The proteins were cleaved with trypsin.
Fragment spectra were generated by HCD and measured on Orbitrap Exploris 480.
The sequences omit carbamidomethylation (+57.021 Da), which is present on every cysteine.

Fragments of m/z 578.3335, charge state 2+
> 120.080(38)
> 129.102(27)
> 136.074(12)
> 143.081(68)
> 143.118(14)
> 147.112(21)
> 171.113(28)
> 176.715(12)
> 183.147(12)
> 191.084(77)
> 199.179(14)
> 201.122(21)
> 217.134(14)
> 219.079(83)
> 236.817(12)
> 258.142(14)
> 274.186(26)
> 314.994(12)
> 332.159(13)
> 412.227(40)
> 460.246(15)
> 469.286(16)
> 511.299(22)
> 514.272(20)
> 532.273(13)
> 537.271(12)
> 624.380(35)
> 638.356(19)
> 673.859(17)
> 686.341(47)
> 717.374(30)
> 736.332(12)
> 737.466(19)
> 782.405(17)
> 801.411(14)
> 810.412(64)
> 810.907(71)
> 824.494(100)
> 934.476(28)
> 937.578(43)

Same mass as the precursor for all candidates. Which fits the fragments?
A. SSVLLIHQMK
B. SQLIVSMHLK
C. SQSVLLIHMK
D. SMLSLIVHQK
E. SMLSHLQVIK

(D)

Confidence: near certain
Peak annotations: 129.102: y1-H2O | 147.112: y1 | 191.084: a2 | 201.122: internal LS | 219.079: b2 | 258.142: y2-NH3 | 332.159: b3 | 412.227: y3 | 469.286: y8++ | 511.299: y4 | 514.272: b5-H2O | 532.273: b5 | 624.380: y5 | 737.466: y6 | 824.494: y7 | 937.578: y8